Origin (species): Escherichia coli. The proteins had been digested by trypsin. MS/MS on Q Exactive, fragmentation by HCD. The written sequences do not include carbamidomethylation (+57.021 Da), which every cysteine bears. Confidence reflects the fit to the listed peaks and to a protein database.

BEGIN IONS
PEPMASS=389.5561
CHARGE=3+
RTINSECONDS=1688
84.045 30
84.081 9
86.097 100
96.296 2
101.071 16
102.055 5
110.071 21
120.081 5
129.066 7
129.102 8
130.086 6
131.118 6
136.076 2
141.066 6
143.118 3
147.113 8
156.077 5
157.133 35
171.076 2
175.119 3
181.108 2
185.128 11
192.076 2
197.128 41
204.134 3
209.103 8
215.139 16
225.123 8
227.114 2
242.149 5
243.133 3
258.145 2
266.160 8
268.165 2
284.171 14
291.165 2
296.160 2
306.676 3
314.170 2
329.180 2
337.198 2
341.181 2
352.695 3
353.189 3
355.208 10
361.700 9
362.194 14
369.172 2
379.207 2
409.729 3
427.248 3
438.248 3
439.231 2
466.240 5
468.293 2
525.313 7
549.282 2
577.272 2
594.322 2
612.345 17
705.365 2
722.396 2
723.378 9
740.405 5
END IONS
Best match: ELALQSGLAHK
Estimated confidence: firm, 99%
Chemical formula: C51H87N15O16
Monoisotopic mass: 1165.6455 Da
Precursor mass error: +0.8 ppm
Matched intensity: 76%
Bond coverage: 9 of 10
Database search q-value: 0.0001
Neutral mass: 1165.646 Da
Stretches of unproven order: E1-L2
Fragment annotation: Imm-E-H2O (84.045) | Imm-K-NH3 (84.081) | Imm-L/I (86.097) | Imm-Q (101.071) | a1 (102.055) | Imm-H (110.071) | y1-H2O (129.102) | y1-NH3 (130.086) | y1 (147.113) | int LA-CO (157.133) | int AH-CO (181.108) | int LA (185.128) | int AH (209.103) | a2 (215.139) | b2-H2O (225.123) | int LQ (242.149) | b2 (243.133) | int SGL (258.145) | y2-H2O (266.160) | y2 (284.171) | b3-H2O (296.160) | y6²⁺ (306.676) | b3 (314.170) | int LQS (329.180) | y3-H2O (337.198) | y3 (355.208) | y7-H2O²⁺ (361.700) | y7-NH3²⁺ (362.194) | int GLAH (379.207) | y4 (468.293) | y5 (525.313) | y6 (612.345) | y7-H2O (722.396) | y7-NH3 (723.378) | y7 (740.405)